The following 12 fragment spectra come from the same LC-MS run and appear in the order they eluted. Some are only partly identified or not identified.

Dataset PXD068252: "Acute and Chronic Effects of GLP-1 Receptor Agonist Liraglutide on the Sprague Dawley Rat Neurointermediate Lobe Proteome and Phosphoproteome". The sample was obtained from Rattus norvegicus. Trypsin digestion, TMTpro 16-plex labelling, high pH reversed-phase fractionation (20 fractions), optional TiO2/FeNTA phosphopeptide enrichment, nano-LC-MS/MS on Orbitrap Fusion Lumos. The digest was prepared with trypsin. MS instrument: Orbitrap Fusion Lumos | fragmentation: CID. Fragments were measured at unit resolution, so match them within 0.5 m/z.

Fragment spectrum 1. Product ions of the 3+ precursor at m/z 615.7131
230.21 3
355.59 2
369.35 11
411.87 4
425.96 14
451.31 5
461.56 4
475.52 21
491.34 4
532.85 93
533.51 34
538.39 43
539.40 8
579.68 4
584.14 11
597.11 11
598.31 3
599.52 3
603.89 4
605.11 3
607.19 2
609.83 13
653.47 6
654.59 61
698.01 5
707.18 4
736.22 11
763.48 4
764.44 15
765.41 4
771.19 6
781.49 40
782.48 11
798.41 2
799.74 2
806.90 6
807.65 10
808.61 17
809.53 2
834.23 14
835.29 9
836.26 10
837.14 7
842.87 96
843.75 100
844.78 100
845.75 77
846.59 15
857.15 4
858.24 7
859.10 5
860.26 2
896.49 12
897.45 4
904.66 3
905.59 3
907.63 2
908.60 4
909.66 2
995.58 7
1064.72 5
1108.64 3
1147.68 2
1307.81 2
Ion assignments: 451.31 y1, 538.39 y2, 653.47 y3, 781.49 y4, 896.49 y5, 995.58 y6, 1108.64 y7, 369.35 b1++, 425.96 b2++, 475.52 b3++, 1064.72 b4, 532.85 b4++, 597.11 b5++, 1307.81 b6, 654.59 b6++, 698.01 b7++, 763.48 y4-H2O, 764.44 y4-NH3, 609.83 parent-H2O+++, 539.40 y2 iso1, 765.41 y4-NH3 iso1, 782.48 y4 iso1, 897.45 y5 iso1
Ranked matches:
1) (+304.21)-K(+304.21)IVDQN(+0.98)SK(+304.21): 99%
Theoretical neutral mass: 1844.1189 Da | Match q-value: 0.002 | Protein's organism: Rattus norvegicus

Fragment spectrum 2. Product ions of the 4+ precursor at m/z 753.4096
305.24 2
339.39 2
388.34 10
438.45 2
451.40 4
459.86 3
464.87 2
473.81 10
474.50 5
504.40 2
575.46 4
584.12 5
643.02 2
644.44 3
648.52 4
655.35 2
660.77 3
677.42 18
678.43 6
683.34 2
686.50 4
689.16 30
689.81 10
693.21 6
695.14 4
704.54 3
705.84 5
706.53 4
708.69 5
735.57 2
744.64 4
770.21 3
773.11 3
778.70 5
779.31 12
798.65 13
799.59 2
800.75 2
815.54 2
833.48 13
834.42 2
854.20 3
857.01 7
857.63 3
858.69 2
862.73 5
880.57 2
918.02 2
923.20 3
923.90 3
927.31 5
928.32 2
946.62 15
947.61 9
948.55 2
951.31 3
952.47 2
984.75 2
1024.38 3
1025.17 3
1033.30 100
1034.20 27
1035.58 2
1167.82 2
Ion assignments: 451.40 y1, 677.42 y3, 798.65 y9++, 862.73 y10++, 927.31 y11++, 984.75 y12++, 1033.30 y13++, 689.16 y13+++, 833.48 y14+++, 946.62 b6, 473.81 b6++, 644.44 b9++, 923.20 b14++, 678.43 y3 iso1, 947.61 b6 iso1
Ranked matches:
1) LEEAAK(+304.21)PDEQGQDEGK(+304.21)PEK(+304.21): 99%
Theoretical neutral mass: 3009.6076 Da | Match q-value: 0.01 | Protein's organism: Rattus norvegicus

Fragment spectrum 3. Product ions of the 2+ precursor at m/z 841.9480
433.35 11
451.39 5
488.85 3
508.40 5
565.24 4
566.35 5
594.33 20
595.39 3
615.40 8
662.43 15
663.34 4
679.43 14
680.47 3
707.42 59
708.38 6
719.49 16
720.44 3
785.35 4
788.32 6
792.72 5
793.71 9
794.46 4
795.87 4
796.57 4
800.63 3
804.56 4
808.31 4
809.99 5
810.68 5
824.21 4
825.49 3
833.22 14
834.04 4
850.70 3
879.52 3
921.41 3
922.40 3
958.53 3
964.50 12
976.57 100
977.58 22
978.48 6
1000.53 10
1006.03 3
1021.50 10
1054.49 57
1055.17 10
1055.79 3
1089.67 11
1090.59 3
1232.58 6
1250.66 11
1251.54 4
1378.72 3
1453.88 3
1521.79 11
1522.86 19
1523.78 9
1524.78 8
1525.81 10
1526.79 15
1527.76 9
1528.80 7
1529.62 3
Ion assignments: 451.39 y1, 508.40 y2, 662.43 y4, 719.49 y5, 879.52 y6, 976.57 y7, 488.85 y7++, 1089.67 y8, 594.33 b2, 707.42 b3, 804.56 b4, 964.50 b5, 1021.50 b6, 1232.58 b9, 433.35 y1-H2O, 958.53 y7-H2O, 566.35 a2, 679.43 a3, 833.22 parent-H2O++, 595.39 b2 iso1, 663.34 y4 iso1, 708.38 b3 iso1, 720.44 y5 iso1, 977.58 y7 iso1
Ranked matches:
1) (+304.21)-Q(+0.98)C(+57.02)LPC(+57.02)GPGGK(+304.21): 95%
Theoretical neutral mass: 1681.8777 Da | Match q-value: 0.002 | Protein's organism: Rattus norvegicus

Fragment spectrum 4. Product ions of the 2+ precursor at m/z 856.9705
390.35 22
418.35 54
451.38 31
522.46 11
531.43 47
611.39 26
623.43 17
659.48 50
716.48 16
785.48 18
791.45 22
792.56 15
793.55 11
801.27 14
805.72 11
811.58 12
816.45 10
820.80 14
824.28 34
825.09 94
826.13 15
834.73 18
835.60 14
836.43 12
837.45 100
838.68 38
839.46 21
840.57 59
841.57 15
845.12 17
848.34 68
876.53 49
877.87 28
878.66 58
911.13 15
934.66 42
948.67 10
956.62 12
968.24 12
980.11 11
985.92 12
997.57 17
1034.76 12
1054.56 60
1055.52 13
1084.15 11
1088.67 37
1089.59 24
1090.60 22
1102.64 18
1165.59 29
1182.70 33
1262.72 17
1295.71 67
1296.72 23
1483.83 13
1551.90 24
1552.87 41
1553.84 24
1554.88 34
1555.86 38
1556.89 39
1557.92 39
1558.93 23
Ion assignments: 451.38 y1, 611.39 y2, 837.45 y4, 997.57 y5, 1054.56 y6, 1182.70 y7, 1295.71 y8, 418.35 b1, 531.43 b2, 659.48 b3, 716.48 b4, 876.53 b5, 1102.64 b7, 1262.72 b8, 1165.59 y7-NH3, 956.62 b6-NH3, 390.35 a1, 848.34 parent-H2O++, 1055.52 y6 iso1, 1296.72 y8 iso1
Ranked matches:
1) (+304.21)-IIQGC(+57.02)PEC(+57.02)K(+304.21): 99%
Theoretical neutral mass: 1711.9246 Da | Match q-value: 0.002 | Protein's organism: Rattus norvegicus

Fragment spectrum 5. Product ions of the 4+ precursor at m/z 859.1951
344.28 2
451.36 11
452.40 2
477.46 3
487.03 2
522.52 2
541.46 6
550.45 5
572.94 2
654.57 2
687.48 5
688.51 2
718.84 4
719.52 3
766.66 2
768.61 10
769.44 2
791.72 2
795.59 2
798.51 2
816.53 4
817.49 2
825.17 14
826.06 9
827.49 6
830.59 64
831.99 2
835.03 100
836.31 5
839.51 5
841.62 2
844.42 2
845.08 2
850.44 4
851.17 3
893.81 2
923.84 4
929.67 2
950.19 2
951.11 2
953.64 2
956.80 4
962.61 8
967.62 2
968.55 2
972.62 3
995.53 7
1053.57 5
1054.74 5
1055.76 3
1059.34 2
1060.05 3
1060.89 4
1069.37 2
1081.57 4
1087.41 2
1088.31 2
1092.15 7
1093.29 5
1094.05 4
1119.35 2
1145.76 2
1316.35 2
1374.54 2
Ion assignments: 451.36 y1, 550.45 y2, 687.48 y3, 816.53 y4, 972.62 y6, 572.94 y8++, 950.19 y14++, 953.64 b3, 477.46 b3++, 541.46 b4++, 654.57 b6++, 768.61 b8++, 825.17 b9++, 1145.76 b14++, 798.51 y4-H2O, 844.42 y13-H3PO4++, 962.61 b21-H3PO4+++ or b20+++, 835.03 parent-H3PO4++++, 452.40 y1 iso1, 688.51 y3 iso1, 817.49 y4 iso1
Ranked matches:
1) (+304.21)-K(+304.21)SEQPEEVLSS(+79.97)EEETAGVEHVK(+304.21): 60%
2) (+304.21)-K(+304.21)SEQPEEVLS(+79.97)SEEETAGVEHVK(+304.21): 35%
Too few site-determining ions to place the modification firmly.
Protein's organism: Rattus norvegicus

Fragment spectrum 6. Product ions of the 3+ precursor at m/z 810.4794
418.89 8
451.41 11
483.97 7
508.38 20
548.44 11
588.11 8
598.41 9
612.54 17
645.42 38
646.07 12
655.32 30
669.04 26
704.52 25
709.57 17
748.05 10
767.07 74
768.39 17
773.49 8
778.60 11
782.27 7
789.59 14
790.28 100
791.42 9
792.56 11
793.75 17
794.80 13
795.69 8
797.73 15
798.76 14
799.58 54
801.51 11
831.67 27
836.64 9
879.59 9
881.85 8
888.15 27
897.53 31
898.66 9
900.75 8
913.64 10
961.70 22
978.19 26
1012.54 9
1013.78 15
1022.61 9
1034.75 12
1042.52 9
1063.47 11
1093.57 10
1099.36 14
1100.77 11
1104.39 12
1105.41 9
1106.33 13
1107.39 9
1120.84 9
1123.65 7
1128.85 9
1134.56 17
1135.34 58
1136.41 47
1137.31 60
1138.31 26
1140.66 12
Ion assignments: 451.41 y1, 508.38 y2, 655.32 y3, 768.39 y4, 897.53 y5, 1012.54 y6, 1140.66 y7, 797.73 y11++, 1013.78 y12++, 836.64 b2, 418.89 b2++, 588.11 b5++, 645.42 b6++, 709.57 b7++, 767.07 b8++, 831.67 b9++, 888.15 b10++, 961.70 b11++, 1123.65 y7-NH3, 898.66 y5 iso1
Ranked matches:
1) (+304.21)-VK(+304.21)PLQDQN(+0.98)ELFGK(+304.21): 98%
Theoretical neutral mass: 2428.4147 Da | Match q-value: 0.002

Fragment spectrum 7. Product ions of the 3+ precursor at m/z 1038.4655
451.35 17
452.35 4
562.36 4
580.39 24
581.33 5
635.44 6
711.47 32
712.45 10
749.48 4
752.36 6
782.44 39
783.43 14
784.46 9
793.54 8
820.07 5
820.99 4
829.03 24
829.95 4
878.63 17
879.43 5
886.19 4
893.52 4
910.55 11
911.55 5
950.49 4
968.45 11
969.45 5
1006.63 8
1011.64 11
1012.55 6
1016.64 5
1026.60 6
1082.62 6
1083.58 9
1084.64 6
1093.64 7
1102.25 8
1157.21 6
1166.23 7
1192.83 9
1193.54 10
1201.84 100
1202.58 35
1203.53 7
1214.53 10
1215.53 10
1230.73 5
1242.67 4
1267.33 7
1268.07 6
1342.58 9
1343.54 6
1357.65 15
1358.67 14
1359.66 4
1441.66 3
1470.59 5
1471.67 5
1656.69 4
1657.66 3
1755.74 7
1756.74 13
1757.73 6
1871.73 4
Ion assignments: 451.35 y1, 580.39 y2, 711.47 y3, 782.44 y4, 910.55 y5, 1011.64 y6, 1082.62 y7, 1242.67 y8, 1357.65 y9, 886.19 y13++, 752.36 b4, 968.45 b6, 1083.58 b7, 1214.53 b8, 1342.58 b9, 1470.59 b10, 793.54 b11++, 1656.69 b12, 829.03 b12++, 1755.74 b13, 878.63 b13++, 1166.23 b18++, 1201.84 b19++, 562.36 y2-H2O, 893.52 y5-NH3, 452.35 y1 iso1, 581.33 y2 iso1, 712.45 y3 iso1, 783.43 y4 iso1, 911.55 y5 iso1, 969.45 b6 iso1, 1012.55 y6 iso1, 1084.64 b7 iso1, 1343.54 b9 iso1, 1358.67 y9 iso1, 1471.67 b10 iso1, 1657.66 b12 iso1
Ranked matches:
1) (+304.21)-NADM(+15.99)SEDMQQDAVDC(+57.02)ATQAMEK(+304.21) at M+1: 35%
2) (+304.21)-NADM(+15.99)SEDMQ(+0.98)QDAVDC(+57.02)ATQAMEK(+304.21): 20%
3) (+304.21)-NADM(+15.99)SEDMQQ(+0.98)DAVDC(+57.02)ATQAMEK(+304.21): 15%
4) (+304.21)-N(+0.98)ADM(+15.99)SEDMQQDAVDC(+57.02)ATQAMEK(+304.21): 10%
Protein's organism: Rattus norvegicus

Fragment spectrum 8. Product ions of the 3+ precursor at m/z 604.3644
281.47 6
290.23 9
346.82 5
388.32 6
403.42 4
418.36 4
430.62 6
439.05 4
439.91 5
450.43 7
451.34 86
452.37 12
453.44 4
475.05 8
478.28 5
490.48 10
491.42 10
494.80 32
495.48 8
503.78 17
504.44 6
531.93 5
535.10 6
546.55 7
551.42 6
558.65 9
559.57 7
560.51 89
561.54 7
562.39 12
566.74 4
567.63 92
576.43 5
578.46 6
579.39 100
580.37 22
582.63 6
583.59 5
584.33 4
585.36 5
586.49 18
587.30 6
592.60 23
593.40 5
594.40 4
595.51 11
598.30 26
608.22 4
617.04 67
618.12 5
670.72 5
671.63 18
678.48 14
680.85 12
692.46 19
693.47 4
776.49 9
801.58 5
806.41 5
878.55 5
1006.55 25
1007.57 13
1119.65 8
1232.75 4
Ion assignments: 451.34 y1, 579.39 y2, 290.23 y2++, 692.46 y3, 346.82 y3++, 403.42 y4++, 567.63 y7++, 418.36 b1, 776.49 b5, 1006.55 b7, 503.78 b7++, 1119.65 b8, 560.51 b8++, 1232.75 b9, 617.04 b9++, 680.85 b10++, 562.39 y2-NH3, 494.80 b7-H2O++, 551.42 b8-H2O++, 598.30 parent-H2O+++, 452.37 y1 iso1, 580.37 y2 iso1, 693.47 y3 iso1, 1007.57 b7 iso1
Ranked matches:
1) (+304.21)-LSN(+0.98)GVTEILQK(+304.21): 95%
Theoretical neutral mass: 1810.0697 Da | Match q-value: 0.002

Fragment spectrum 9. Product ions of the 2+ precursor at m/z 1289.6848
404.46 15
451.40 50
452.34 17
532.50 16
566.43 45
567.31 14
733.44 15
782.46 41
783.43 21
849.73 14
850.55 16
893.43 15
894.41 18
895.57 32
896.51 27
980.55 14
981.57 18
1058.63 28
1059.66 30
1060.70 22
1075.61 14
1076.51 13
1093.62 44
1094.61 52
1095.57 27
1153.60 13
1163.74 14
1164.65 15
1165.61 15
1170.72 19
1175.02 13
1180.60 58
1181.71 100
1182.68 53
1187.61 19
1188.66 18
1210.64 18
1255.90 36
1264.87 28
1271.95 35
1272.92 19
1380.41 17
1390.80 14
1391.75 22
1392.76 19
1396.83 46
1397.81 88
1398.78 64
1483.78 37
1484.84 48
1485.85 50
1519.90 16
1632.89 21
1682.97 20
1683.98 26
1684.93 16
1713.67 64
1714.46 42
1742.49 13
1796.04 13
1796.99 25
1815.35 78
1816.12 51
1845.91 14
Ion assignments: 451.40 y1, 566.43 y2, 782.46 y4, 895.57 y5, 1058.63 y6, 1187.61 y7, 1397.81 y9, 1484.84 y10, 1684.93 y12, 404.46 b1, 532.50 b2, 733.44 b4, 893.43 b5, 980.55 b6, 1093.62 b7, 1180.60 b8, 1390.80 b10, 1519.90 b11, 1682.97 b12, 1796.04 b13, 1170.72 y7-NH3, 1075.61 b7-H2O, 452.34 y1 iso1, 567.31 y2 iso1, 783.43 y4 iso1, 1188.66 y7 iso1, 1398.78 y9 iso1, 1485.85 y10 iso1, 1683.98 b12 iso1
Ranked matches:
1) (+304.21)-VQSNC(+57.02)SLSPIQ(+0.98)YLTDDK(+304.21) at M+1: 55%
2) (+304.21)-VQSNC(+57.02)SLSPIQYLTDDK(+304.21) at M+2: 30%
A deamidated peptide is hard to tell from a heavier isotope of the unmodified one.

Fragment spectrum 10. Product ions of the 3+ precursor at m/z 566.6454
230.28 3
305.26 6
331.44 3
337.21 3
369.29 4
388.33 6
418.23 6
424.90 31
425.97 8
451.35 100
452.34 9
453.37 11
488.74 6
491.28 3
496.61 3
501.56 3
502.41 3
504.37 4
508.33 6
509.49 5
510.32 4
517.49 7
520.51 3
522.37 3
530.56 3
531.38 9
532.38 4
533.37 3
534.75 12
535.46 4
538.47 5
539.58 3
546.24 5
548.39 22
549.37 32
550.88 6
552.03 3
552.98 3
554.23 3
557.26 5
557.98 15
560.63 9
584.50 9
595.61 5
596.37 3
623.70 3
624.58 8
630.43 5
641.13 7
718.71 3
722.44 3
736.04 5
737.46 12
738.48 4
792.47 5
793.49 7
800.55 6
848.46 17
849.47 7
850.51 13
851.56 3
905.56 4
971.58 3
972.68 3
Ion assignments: 531.38 y4, 630.43 y5, 793.49 y6, 792.47 b5, 905.56 b6, 453.37 b6++, 534.75 b7++, 584.50 b8++, 504.37 a3, 560.63 parent-H2O+++
Ranked matches:
1) (+304.21)-LGGEMLYVLDQR: 75%

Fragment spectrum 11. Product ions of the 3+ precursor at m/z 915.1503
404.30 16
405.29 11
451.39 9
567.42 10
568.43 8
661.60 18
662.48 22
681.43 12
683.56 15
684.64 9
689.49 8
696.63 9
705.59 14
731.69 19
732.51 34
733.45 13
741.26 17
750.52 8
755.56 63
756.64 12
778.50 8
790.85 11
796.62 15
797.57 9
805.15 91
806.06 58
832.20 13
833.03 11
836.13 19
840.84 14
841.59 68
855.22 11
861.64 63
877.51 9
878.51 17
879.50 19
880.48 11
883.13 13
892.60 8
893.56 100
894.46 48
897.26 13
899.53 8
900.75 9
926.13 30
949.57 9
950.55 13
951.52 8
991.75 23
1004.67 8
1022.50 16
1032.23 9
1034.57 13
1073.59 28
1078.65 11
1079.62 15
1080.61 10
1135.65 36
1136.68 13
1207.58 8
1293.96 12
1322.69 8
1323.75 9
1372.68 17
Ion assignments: 451.39 y1, 681.43 y3, 893.56 y5, 1022.50 y6, 1135.65 y7, 836.13 y12++, 1073.59 b7, 1372.68 b10, 755.56 b11++, 805.15 b12++, 861.64 b13++, 926.13 b14++, 1032.23 b16++, 778.50 y4-H2O, 796.62 y4 or b12-NH3++, 894.46 y5 iso1, 1136.68 y7 iso1
Ranked matches:
1) (+304.21)-LEGEQPDGLEHVLEPDTEK(+304.21): 99%
Theoretical neutral mass: 2742.4209 Da | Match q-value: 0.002 | Protein's organism: Rattus norvegicus

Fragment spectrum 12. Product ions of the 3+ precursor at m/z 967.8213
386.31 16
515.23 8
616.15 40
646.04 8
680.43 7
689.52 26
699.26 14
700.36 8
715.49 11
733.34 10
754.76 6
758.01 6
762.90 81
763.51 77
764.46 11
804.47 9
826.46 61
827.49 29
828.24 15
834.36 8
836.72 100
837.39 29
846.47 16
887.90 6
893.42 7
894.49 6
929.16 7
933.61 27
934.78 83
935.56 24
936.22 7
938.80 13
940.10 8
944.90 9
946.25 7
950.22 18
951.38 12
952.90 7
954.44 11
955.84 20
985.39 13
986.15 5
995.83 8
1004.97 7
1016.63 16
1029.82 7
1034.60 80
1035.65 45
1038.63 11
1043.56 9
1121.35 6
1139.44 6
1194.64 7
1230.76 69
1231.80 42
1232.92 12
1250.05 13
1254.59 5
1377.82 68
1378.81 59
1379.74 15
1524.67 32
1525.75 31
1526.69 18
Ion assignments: 386.31 y3, 515.23 y4, 826.46 y7, 954.44 y8, 1524.67 y14, 762.90 y14++, 836.72 y15++, 934.78 y17++, 985.39 y18++, 733.34 b4, 804.47 b5, 933.61 b6, 1034.60 b7, 1230.76 b9, 1377.82 b10, 689.52 b10++, 1038.63 b17++, 715.49 b4-H2O, 1016.63 b7-H2O, 827.49 y7 iso1, 1035.65 b7 iso1, 1231.80 b9 iso1, 1378.81 b10 iso1, 1525.75 y14 iso1
Ranked matches:
1) (+304.21)-LDLSAETPVFPGN(+0.98)GDEQPLTENPR: 95%
Theoretical neutral mass: 2900.4364 Da | Protein's organism: Rattus norvegicus